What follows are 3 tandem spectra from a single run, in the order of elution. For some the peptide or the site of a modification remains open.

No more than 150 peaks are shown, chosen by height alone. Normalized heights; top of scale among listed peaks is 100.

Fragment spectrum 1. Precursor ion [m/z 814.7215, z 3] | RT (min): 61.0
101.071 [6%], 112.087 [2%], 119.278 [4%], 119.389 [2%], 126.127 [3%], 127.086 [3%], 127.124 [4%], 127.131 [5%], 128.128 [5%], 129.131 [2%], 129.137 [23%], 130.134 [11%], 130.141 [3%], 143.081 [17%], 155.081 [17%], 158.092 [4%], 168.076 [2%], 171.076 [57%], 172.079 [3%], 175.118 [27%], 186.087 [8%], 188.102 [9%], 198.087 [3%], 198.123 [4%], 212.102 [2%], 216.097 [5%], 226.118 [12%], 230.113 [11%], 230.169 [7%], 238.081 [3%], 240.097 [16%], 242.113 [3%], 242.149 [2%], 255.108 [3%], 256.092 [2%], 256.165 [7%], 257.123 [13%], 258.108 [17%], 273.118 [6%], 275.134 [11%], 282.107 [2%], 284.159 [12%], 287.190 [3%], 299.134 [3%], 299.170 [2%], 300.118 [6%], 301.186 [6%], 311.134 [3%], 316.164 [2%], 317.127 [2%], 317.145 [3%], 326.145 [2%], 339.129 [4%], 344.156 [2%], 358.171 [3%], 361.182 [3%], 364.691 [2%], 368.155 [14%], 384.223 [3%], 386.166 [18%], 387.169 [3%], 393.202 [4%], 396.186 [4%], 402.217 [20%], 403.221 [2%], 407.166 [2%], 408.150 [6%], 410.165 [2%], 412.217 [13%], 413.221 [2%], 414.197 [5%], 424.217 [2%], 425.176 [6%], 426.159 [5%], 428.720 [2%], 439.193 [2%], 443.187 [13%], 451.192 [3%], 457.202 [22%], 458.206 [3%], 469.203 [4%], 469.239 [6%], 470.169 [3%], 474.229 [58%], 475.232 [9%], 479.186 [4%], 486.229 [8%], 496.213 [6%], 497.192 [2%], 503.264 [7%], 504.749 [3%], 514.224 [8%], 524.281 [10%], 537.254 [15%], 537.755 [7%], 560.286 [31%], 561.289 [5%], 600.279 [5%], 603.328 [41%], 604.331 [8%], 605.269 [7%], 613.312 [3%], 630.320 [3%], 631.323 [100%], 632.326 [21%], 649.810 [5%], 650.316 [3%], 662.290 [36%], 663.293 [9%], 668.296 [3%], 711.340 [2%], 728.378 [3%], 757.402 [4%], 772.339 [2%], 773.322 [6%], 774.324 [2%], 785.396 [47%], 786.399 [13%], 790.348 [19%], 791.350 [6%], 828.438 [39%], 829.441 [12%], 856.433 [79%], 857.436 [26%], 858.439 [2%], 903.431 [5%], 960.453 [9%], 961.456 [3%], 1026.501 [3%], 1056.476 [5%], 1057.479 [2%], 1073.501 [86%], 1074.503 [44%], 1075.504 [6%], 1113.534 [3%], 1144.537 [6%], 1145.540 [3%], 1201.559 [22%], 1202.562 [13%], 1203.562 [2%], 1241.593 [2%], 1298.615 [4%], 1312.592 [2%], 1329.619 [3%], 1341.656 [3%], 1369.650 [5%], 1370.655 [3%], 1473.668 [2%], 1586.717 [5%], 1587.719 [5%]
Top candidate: [+229.1629]-GDTGAPGAP[+15.9949]GSQGAP[+15.9949]GLQGMP[+15.9949]GER [likely, 75%]
Peak assignments: 101.07 Imm-Q, 112.09 Imm-R-NH3, 126.13 reporter ion, 127.09 internal-PG-CO, 127.12 reporter ion, 127.13 reporter ion, 128.13 reporter ion, 129.13 reporter ion, 129.14 reporter ion, 130.13 reporter ion, 130.14 reporter ion, 143.08 internal-P[+15.9949]G-CO, 155.08 internal-PG, 158.09 y1-NH3, 171.08 internal-P[+15.9949]G, 172.08 internal-P[+15.9949]G isotope, 175.12 y1, 186.09 internal-QG, 188.10 internal-SQ-CO, 198.09 internal-SQ-H2O, 212.10 internal-TGA-H2O, 216.10 internal-SQ, 226.12 internal-GAP, 230.11 internal-TGA, 230.17 cleaved tag, 240.10 internal-P[+15.9949]GS-H2O, 242.11 internal-GAP[+15.9949], 242.15 internal-LQ, 255.11 internal-GSQ-H2O, 257.12 internal-QGA, 258.11 internal-P[+15.9949]GS, 273.12 internal-GSQ, 282.11 internal-P[+15.9949]GE-H2O, 284.16 internal-P[+15.9949]GL, 287.19 b1, 299.13 internal-GAP[+15.9949]G, 299.17 internal-GLQ, 300.12 internal-P[+15.9949]GE, 317.13 internal-QGM, 344.16 y3-NH3, 361.18 y3, 386.17 internal-P[+15.9949]GSQ, 387.17 internal-P[+15.9949]GSQ isotope, 396.19 internal-PGAP[+15.9949]G, 402.22 b2, 403.22 b2 isotope, 412.22 internal-P[+15.9949]GLQ, 413.22 internal-P[+15.9949]GLQ isotope, 443.19 internal-P[+15.9949]GSQG, 457.20 y4-NH3, 458.21 y4-NH3 isotope, 469.24 internal-P[+15.9949]GLQG, 474.23 y4, 475.23 y4 isotope, 503.26 b3, 514.22 internal-P[+15.9949]GSQGA, 537.25 y10(2+), 537.76 y10(2+) isotope, 560.29 b4, 561.29 b4 isotope, 600.28 internal-P[+15.9949]GLQGM, 603.33 a5, 604.33 a5 isotope, 605.27 y5, 613.31 b5-H2O, 631.32 b5, 632.33 b5 isotope, 662.29 y6, 663.29 y6 isotope, 728.38 b6, 757.40 a7, 772.34 y7-H2O, 773.32 y7-NH3, 774.32 y7-NH3 isotope, 785.40 b7, 786.40 b7 isotope, 790.35 y7, 791.35 y7 isotope, 828.44 a8, 829.44 a8 isotope, 856.43 b8, 857.44 b8 isotope, 858.44 b8 2nd isotope, 903.43 y8, 960.45 y9, 961.46 y9 isotope, 1026.50 b10, 1056.48 y10-NH3, 1057.48 y10-NH3 isotope, 1073.50 y10, 1074.50 y10 isotope, 1075.50 y10 2nd isotope, 1113.53 b11, 1144.54 y11, 1145.54 y11 isotope, 1201.56 y12, 1202.56 y12 isotope, 1203.56 y12 2nd isotope, 1241.59 b12, 1298.62 b13, 1312.59 y13-NH3, 1329.62 y13, 1341.66 a14, 1369.65 b14, 1370.66 b14 isotope, 1473.67 y15, 1586.72 y16, 1587.72 y16 isotope

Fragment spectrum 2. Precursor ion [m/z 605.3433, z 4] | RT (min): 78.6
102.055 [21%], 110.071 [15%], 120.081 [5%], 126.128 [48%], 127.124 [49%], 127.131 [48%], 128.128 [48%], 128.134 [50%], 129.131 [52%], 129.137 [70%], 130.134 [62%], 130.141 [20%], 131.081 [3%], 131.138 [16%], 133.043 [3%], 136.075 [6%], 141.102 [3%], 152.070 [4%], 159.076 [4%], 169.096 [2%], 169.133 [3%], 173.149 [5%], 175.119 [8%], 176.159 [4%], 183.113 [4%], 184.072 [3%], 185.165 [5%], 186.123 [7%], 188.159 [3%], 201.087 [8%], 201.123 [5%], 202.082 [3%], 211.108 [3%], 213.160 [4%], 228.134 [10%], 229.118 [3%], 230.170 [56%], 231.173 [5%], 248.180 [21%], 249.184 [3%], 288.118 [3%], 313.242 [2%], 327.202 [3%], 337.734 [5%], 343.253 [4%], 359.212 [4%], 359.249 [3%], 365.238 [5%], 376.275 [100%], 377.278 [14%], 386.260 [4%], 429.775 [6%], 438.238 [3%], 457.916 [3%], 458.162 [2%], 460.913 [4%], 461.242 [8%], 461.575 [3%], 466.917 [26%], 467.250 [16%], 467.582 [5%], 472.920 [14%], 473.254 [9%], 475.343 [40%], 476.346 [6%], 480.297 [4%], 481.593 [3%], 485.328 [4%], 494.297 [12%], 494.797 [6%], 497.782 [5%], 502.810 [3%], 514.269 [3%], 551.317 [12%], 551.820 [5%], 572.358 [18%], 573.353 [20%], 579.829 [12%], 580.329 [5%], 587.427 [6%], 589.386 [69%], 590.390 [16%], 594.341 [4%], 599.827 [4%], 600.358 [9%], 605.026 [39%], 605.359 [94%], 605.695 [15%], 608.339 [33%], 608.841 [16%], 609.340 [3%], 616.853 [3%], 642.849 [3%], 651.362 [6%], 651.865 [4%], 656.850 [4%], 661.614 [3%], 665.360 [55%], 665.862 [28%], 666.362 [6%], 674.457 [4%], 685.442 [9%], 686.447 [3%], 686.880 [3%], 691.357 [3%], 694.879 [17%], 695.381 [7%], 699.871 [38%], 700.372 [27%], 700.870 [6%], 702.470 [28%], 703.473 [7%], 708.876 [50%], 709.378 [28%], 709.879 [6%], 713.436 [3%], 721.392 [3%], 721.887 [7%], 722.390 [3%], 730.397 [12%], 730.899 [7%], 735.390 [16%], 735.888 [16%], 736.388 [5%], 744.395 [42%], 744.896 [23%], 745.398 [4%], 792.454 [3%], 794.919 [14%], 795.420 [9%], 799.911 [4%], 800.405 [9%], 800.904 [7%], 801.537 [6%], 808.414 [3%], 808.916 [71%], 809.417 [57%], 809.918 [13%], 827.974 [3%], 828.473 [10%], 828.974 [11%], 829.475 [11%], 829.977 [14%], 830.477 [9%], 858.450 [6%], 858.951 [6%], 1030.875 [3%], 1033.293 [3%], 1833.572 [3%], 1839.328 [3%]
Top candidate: [+229.1629]-K[+229.1629]SPSENGGNSAEVLNVK[+229.1629] via the M+1 peak [near certain, 99%]
Share of listed intensity explained: 73%
Peak assignments: 102.06 Imm-E, 126.13 reporter ion, 127.12 reporter ion, 127.13 reporter ion, 128.13 reporter ion, 128.13 reporter ion, 129.13 reporter ion, 129.14 reporter ion, 130.13 reporter ion, 130.14 reporter ion, 131.08 internal-SA-CO, 131.14 reporter ion, 159.08 internal-SA, 184.07 internal-NS-H2O, 185.17 internal-VL-CO, 201.09 internal-AE, 201.12 internal-EV-CO, 202.08 internal-NS, 211.11 internal-EV-H2O, 213.16 internal-VL, 228.13 internal-LN, 229.12 internal-EV, 230.17 cleaved tag, 231.17 cleaved tag isotope, 288.12 internal-SAE, 327.20 internal-VLN, 337.73 b2(2+), 359.25 y1-NH3, 376.28 y1, 377.28 y1 isotope, 386.26 b3(2+), 429.78 b4(2+), 475.34 y2, 476.35 y2 isotope, 494.30 b5(2+), 494.80 b5(2+) isotope, 551.32 b6(2+), 551.82 b6(2+) isotope, 572.36 y3-NH3, 579.83 b7(2+), 580.33 b7(2+) isotope, 587.43 b1, 589.39 y3, 590.39 y3 isotope, 599.83 b8-NH3(2+), 608.34 b8(2+), 608.84 b8(2+) isotope, 609.34 b8(2+) 2nd isotope, 656.85 b9-NH3(2+), 665.36 b9(2+), 665.86 b9(2+) isotope, 666.36 b9(2+) 2nd isotope, 674.46 b2, 685.44 y4-NH3, 686.45 y4-NH3 isotope, 699.87 b10-H2O(2+), 700.37 b10-H2O(2+) isotope, 700.87 b10-H2O(2+) 2nd isotope, 702.47 y4, 703.47 y4 isotope, 708.88 b10(2+), 709.38 b10(2+) isotope, 709.88 b10(2+) 2nd isotope, 735.39 b11-H2O(2+), 735.89 b11-H2O(2+) isotope, 736.39 b11-H2O(2+) 2nd isotope, 744.40 b11(2+), 744.90 b11(2+) isotope, 745.40 b11(2+) 2nd isotope, 799.91 b12-H2O(2+), 800.41 b12-NH3(2+), 800.90 b12-NH3(2+) isotope, 801.54 y5, 808.92 b12(2+), 809.42 b12(2+) isotope, 809.92 b12(2+) 2nd isotope, 858.45 b13(2+), 858.95 b13(2+) isotope

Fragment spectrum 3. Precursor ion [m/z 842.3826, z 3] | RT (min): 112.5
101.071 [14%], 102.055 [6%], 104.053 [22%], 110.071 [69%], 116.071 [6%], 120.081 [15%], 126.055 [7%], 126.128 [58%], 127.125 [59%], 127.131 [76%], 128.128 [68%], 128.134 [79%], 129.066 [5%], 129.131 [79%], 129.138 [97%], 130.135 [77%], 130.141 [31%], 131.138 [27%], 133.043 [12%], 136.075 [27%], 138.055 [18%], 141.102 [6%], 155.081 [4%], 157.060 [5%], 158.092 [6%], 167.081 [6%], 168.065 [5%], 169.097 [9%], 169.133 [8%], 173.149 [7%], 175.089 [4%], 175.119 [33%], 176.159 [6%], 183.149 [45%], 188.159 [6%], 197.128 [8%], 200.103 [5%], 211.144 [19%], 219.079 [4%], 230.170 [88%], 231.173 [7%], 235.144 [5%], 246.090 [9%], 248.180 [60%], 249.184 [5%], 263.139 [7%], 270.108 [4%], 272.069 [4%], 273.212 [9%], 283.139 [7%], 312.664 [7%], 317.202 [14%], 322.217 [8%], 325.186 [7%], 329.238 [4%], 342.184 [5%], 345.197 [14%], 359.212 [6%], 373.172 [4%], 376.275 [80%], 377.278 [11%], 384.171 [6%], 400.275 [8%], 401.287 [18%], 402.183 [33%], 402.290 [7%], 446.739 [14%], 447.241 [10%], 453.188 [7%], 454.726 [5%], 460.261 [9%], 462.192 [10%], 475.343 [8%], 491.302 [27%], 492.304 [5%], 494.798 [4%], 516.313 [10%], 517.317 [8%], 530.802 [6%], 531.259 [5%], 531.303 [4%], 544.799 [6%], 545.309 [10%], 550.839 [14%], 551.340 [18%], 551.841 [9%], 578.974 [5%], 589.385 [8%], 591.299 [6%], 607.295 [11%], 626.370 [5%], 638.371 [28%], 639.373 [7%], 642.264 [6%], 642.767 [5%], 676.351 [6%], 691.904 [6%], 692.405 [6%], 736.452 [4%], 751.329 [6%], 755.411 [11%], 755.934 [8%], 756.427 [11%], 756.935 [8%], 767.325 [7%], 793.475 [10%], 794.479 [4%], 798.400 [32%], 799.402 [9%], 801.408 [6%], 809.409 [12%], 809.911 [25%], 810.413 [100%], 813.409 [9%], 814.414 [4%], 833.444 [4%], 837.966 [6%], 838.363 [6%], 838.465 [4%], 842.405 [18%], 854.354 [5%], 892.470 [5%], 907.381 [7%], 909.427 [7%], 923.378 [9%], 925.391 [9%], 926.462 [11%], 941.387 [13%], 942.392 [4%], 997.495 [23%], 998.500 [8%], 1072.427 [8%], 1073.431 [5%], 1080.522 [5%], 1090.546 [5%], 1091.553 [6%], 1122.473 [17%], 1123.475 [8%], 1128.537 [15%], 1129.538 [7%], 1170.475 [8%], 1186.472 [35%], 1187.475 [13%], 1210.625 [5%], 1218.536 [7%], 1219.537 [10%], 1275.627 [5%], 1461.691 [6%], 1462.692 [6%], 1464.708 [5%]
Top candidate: [+229.1629]-ETM[+15.9949]C[+57.0215]SSMNPIMAQC[+57.0215]FDK[+229.1629] via the M+1 peak [very likely, 85%]; or [+229.1629]-ETMC[+57.0215]SSM[+15.9949]NPIMAQC[+57.0215]FDK[+229.1629] via the M+1 peak [long shot, 10%]
Same sequence; the site is what is uncertain.
Share of listed intensity explained: 53%
Peak assignments (top candidate): 101.07 Imm-Q, 102.06 Imm-E, 104.05 Imm-M, 120.08 Imm-F, 126.13 reporter ion, 127.13 reporter ion, 127.13 reporter ion, 128.13 reporter ion, 128.13 reporter ion, 129.13 reporter ion, 129.14 reporter ion, 130.14 reporter ion, 130.14 reporter ion, 131.14 reporter ion, 133.04 Imm-C(cam), 230.17 cleaved tag, 231.17 cleaved tag isotope, 325.19 internal-NPI, 342.18 internal-PIM, 359.21 b1, 376.28 y1, 377.28 y1 isotope, 454.73 y5-H2O(2+), 460.26 b2, 491.30 y2, 492.30 y2 isotope, 607.30 b3, 638.37 y3, 639.37 y3 isotope, 767.33 b4, 798.40 y4, 799.40 y4 isotope, 854.35 b5, 909.43 y5-NH3, 923.38 b6-H2O, 926.46 y5, 941.39 b6, 942.39 b6 isotope, 997.50 y6, 998.50 y6 isotope, 1072.43 b7, 1073.43 b7 isotope, 1122.47 b8-CH4SO, 1123.48 b8-CH4SO isotope, 1128.54 y7, 1129.54 y7 isotope, 1186.47 b8, 1187.48 b8 isotope

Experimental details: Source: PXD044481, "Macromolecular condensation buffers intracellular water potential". Species: Mus musculus. Primary mouse lung fibroblasts were adapted for two weeks to different temperatures and medium osmolarities to study proteome and phosphoproteome adaptation to changes in water potential. Ten samples (five conditions in duplicate) were TMT-labelled, pooled and fractionated. Protease: trypsin. Mass spectrometer Q Exactive, fragmentation HCD.